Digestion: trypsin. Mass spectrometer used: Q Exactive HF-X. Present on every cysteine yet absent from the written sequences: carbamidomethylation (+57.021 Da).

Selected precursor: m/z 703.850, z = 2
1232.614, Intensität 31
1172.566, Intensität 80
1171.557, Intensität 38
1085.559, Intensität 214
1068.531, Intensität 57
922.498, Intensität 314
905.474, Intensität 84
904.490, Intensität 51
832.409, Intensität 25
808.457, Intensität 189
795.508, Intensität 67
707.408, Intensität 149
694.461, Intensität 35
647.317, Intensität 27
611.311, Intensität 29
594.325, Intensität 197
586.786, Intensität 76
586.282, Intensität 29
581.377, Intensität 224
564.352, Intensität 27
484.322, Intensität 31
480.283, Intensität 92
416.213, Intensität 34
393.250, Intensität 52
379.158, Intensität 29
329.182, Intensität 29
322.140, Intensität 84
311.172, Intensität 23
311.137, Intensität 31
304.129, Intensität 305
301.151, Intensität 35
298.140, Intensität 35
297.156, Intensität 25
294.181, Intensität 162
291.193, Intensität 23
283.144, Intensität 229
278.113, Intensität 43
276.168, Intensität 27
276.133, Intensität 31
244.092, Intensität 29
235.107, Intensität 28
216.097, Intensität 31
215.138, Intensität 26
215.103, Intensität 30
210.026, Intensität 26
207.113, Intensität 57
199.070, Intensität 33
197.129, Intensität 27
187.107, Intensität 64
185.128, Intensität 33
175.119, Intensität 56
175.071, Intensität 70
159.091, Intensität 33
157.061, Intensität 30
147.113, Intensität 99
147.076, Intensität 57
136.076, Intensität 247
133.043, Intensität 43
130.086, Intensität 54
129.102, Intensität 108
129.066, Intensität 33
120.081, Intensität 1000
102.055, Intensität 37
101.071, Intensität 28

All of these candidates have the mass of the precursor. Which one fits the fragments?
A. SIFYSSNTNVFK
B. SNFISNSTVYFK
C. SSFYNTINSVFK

C
Matching b and y ions: 3 for A, 2 for B and 11 for C.

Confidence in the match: 0.99
Interpreted peaks: 147.113 [y1 +K]; 294.181 [y2 +F]; 393.250 [y3 +V]; 480.283 [y4 +S]; 594.325 [y5 +N]; 707.408 [y6 +I]; 808.457 [y7 +T]; 922.498 [y8 +N]; 1085.559 [y9 +Y]; 175.071 [b2 +SS]; 322.140 [b3 +F]; 129.102 [y1-H2O]; 130.086 [y1-NH3]; 276.168 [y2-H2O]; 904.490 [y8-H2O]; 905.474 [y8-NH3]; 1068.531 [y9-NH3]; 157.061 [b2-H2O]; 304.129 [b3-H2O]; 147.076 [a2]; 187.107 [int. SV]; 197.129 [int. TI-H2O]; 207.113 [int. SF-CO]; 215.138 [int. TI]; 216.097 [int. NT]; 235.107 [int. SF]; 278.113 [int. YN]; 283.144 [int. FY-CO]; 301.151 [int. NSV]; 311.137 [int. FY]; 311.172 [int. NTI-H2O]; 329.182 [int. NTI]; 379.158 [int. YNT]; 416.213 [int. TINS]; 120.081 [imm(F)]; 136.076 [imm(Y)]